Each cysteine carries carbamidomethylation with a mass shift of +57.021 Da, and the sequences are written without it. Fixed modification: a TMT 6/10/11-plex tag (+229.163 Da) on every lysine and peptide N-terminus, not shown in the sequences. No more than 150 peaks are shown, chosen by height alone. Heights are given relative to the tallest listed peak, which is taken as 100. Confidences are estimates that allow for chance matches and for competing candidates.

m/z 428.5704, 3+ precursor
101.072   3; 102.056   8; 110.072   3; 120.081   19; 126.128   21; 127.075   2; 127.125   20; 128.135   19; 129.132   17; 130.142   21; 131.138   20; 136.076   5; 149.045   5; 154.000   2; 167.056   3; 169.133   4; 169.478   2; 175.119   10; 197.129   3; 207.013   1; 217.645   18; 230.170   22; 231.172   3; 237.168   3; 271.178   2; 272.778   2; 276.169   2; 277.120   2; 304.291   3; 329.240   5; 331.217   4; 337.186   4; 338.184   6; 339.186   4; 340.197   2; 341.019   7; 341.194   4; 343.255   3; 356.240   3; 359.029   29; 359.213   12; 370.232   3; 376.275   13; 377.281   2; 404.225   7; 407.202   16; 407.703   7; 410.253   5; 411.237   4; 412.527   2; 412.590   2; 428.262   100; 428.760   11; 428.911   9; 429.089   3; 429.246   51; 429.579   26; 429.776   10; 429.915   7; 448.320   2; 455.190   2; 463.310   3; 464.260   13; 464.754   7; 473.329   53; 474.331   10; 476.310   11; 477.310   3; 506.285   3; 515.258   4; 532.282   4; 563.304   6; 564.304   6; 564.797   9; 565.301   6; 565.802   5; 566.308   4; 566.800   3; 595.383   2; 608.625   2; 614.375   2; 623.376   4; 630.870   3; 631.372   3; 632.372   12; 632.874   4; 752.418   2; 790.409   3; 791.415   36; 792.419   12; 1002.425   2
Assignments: 101.072: immonium Q, 102.056: immonium E, 120.081: immonium F, 126.128: reporter ion, 127.125: reporter ion, 128.135: reporter ion, 129.132: reporter ion, 130.142: reporter ion, 131.138: reporter ion, 175.119: y1, 230.170: whole tag, 231.172: whole tag M+1, 276.169: y2, 329.240: b1, 404.225: y4, 448.320: a2, 476.310: b2, 477.310: b2 M+1, 515.258: y5-NH3, 532.282: y5, 595.383: a3, 623.376: b3, 752.418: b4
Match: VFFEQGATR - 99%
Molecular formula: C56[13C]4H91N14[15N]O16
Precursor error: +1.6 ppm
Protein match: Ceruloplasmin (Cp, P13635)
Residues: 406-414
Organism: Rattus norvegicus

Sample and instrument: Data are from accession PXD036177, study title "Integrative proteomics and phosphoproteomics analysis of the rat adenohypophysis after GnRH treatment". Taxon: Rattus norvegicus. Recorded for this sample: material: adenohypophysis; multiplexed conditions: negative control and GnRH (gonadorelin) treated. Proteolysis was carried out with trypsin. Fragmentation was carried out by HCD, with Q Exactive HF as the instrument.